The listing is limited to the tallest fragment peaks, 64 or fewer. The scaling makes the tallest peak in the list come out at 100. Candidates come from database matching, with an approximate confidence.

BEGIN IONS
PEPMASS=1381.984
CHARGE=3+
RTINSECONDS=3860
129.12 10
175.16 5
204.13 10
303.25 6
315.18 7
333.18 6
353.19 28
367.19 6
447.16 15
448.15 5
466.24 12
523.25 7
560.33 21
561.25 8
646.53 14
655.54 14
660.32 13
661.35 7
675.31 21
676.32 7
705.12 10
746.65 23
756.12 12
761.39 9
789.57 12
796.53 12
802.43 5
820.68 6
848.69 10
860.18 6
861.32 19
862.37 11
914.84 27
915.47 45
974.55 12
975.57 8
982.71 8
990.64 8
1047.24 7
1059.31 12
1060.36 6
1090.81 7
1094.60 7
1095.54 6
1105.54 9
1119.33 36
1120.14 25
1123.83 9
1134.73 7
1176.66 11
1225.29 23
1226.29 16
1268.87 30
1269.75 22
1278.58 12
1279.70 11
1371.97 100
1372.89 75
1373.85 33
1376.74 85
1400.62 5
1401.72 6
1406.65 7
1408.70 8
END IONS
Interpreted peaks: y2 (204.13), y3 (333.18), y4 (447.16), y5 (560.33), y6 (675.31), y7 (861.32), y8 (974.55), y9 (1105.54), y16^2 (860.18), y19^2 (990.64), y20^2 (1047.24), y21^2 (1090.81), y22^2 (1119.33), y24^2 (1225.29), y25^2 (1268.87), b3 (353.19), b4 (466.24), b5 (523.25), b6 (660.32), b7 (761.39), b10 (1094.60), b12^2 (655.54), b13 (1408.70), b13^2 (705.12), b16^2 (848.69), b22^2 (1134.73), y1-H2O (129.12), y3-H2O (315.18), y22^3 or b14-H2O^2 (746.65), y10 or y23^2 (1176.66), y5+i (561.25), b6+i (661.35), y6+i (676.32), y7+i (862.37), y8+i (975.57), b10+i (1095.54)
Sequence: TNHIGHTGYLNTVTVSPDGSLCASGGKDGQAMLWDLNEGK
Confidence: 99%
Other contenders: none
Formula: C176H275N51O61S2 | Calculated mass: 4142.9426 Da | Cleavages seen: 24 of 39 | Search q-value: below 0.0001 | Protein: Small ribosomal subunit protein RACK1 (Rack1, P68040) | Location: 186-225 | Organism: Mus musculus

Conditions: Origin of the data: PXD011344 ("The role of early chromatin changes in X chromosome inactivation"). The sample was prepared from Mus musculus. Proteolysis was carried out with trypsin. Acquisition details: instrument Orbitrap Fusion, fragmentation HCD. The fragment scans are low resolution (about ±0.5 m/z).